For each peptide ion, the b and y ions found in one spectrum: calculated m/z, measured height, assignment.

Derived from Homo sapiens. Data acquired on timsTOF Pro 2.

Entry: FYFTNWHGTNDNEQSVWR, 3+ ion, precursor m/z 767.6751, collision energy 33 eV
311.14 44 b2
338.18 17 y5^2
361.20 39 y2
458.21 94 b3
460.27 37 y3
547.30 40 y4
577.76 32 b9^2
675.36 29 y5
804.40 34 y6
813.83 28 b13^2
814.86 28 y13^2
918.44 17 y7
922.41 100 y15^2
995.94 57 y16^2
996.44 89 b7
1033.47 8 y8
1053.46 8 b8
1077.47 39 y17^2
1147.51 46 y9
1248.56 41 y10
1305.58 21 y11

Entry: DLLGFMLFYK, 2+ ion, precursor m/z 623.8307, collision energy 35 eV
310.18 33 y2
457.24 34 y3
570.33 17 y4
701.37 76 y5
848.44 31 y6
905.46 100 y7
1018.54 14 y8

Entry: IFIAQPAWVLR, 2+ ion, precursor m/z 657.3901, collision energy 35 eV
261.16 85 b2
374.24 11 b3
387.27 6 y3
445.28 19 b4
573.34 6 b5
573.35 19 y4
644.39 13 y5
741.43 40 b7
741.44 100 y6
869.50 15 y7
940.54 30 y8
1053.62 35 y9
1200.69 13 y10

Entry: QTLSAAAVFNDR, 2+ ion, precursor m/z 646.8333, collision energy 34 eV
404.19 17 y3
551.26 100 y4
650.33 88 y5
721.36 42 y6
792.40 92 y7
863.44 17 y8
950.47 53 y9
1063.55 19 y10
1164.60 47 y11

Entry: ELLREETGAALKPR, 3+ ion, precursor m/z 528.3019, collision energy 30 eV
243.13 6 b2
257.18 8 y4^2
272.17 44 y2
292.70 35 y5^2
328.22 8 y6^2
356.22 14 b3
356.73 28 y7^2
400.27 76 y3
407.25 13 y8^2
436.23 3 b7^2
464.74 16 b8^2
471.77 12 y9^2
500.26 13 b9^2
512.32 8 b4
513.35 94 y4
536.29 14 y10^2
584.39 100 y5
614.34 32 y11^2
641.36 12 b5
655.42 16 y6
670.89 77 y12^2
712.45 55 y7
727.43 17 y13^2
770.40 10 b6
813.49 6 y8
871.45 15 b7
928.47 32 b8
942.54 12 y9
999.51 24 b9
1070.55 14 b10
1071.58 18 y10
1183.63 12 b11

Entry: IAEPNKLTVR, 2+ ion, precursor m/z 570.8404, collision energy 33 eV
375.24 37 y3
488.32 100 y4
616.41 84 y5
730.46 16 y6
766.45 34 b7
827.51 83 y7
1027.59 17 y9

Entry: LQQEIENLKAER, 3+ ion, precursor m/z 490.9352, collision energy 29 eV
242.15 9 b2
304.16 8 y2
365.71 77 y6^2
370.21 31 b3
375.20 39 y3
430.24 18 y7^2
486.78 75 y8^2
503.29 74 y4
551.30 52 y9^2
584.32 8 b10^2
615.33 28 y10^2
616.38 59 y5
730.42 38 y6
855.42 56 b7
859.46 100 y7
972.55 59 y8
1101.59 43 y9

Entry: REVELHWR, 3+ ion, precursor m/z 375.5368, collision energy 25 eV
361.20 19 y2
385.22 39 b3
498.26 100 y3
514.26 64 b4
611.34 34 y4

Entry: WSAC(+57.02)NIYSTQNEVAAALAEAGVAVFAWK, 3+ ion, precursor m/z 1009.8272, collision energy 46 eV
276.15 65 y4^2
333.19 27 y2
345.16 40 b3
404.23 17 y3
551.30 56 y4
650.37 28 y5
721.40 93 y6
732.31 43 b6
820.47 15 y7
877.49 68 y8
895.38 44 b7
948.53 33 y9
1023.54 45 y20^2
1077.57 28 y10
1148.58 100 y22^2
1148.61 29 y11
1332.73 43 y13
1454.60 15 b12
1624.71 52 b14

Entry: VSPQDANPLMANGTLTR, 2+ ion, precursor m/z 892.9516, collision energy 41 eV
276.17 13 y2
389.25 24 y3
412.22 34 b4
490.30 27 y4
527.25 38 b5
547.32 39 y5
598.28 65 b6
661.36 51 y6
712.33 13 b7
732.40 61 y7
809.38 16 b8
863.44 55 y8
922.46 41 b9
976.52 49 y9
1053.50 78 b10
1073.58 100 y10
1187.62 39 y11
1238.58 11 b12
1258.66 47 y12
1373.68 25 y13
1598.80 11 y15

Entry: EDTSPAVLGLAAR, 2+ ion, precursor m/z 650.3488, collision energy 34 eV
245.08 20 b2
246.16 11 y2
317.19 38 y3
346.12 9 b3
430.28 32 y4
433.16 4 b4
487.30 19 y5
600.38 67 y6
601.25 9 b6
699.45 18 y7
700.31 10 b7
770.49 25 y8
867.54 100 y9
954.57 4 y10
1054.54 4 b11
1055.62 22 y11
1170.65 12 y12

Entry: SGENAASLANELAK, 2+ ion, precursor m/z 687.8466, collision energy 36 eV
218.15 27 y2
274.10 66 b3
331.23 100 y3
388.15 47 b4
459.18 49 b5
530.22 18 b6
574.32 66 y5
617.25 43 b7
645.36 22 y6
758.44 21 y7
801.37 8 b9
845.47 98 y8
916.51 37 y9
987.55 26 y10
1101.59 38 y11